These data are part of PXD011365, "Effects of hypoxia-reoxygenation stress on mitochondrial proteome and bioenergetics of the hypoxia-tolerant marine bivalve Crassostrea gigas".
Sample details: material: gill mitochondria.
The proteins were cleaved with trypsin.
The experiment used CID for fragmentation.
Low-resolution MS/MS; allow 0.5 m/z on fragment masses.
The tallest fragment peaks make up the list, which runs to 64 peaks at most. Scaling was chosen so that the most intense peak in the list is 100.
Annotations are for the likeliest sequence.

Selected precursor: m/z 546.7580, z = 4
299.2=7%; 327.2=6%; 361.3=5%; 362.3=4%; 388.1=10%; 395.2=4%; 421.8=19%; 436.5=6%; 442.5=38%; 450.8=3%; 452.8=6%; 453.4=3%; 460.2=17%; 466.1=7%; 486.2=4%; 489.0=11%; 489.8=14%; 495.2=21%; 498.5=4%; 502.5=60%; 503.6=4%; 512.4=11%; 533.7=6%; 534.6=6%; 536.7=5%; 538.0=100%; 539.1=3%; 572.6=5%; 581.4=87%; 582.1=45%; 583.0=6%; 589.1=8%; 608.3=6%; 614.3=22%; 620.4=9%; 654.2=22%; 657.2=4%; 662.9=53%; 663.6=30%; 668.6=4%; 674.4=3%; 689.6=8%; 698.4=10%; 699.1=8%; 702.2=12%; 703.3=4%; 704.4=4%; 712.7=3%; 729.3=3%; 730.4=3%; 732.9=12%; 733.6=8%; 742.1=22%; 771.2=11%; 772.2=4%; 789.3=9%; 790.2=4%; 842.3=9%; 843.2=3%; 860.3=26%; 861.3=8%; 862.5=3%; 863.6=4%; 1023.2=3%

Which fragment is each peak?
* 327.2 = b2
* 388.1 = y11³⁺
* 442.5 = y12³⁺
* 495.2 = y14³⁺
* 502.5 = y9²⁺
* 512.4 = b8²⁺
* 538.0 = y10²⁺
* 581.4 = y11²⁺
* 582.1 = y16³⁺ or b10-H2O²⁺
* 589.1 = b4
* 662.9 = y12²⁺
* 702.2 = b5
* 703.3 = b5 13C
* 732.9 = y14-H2O²⁺
* 742.1 = y14²⁺
* 771.2 = b6-H2O
* 772.2 = b6-H2O 13C
* 789.3 = b6
* 790.2 = b6 13C
* 842.3 = b7-H2O
* 843.2 = b7-H2O 13C
* 860.3 = b7
* 861.3 = b7 13C

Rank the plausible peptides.
YYDFLSAYSAVNQGHSHPK
Certainty: high
Also possible: -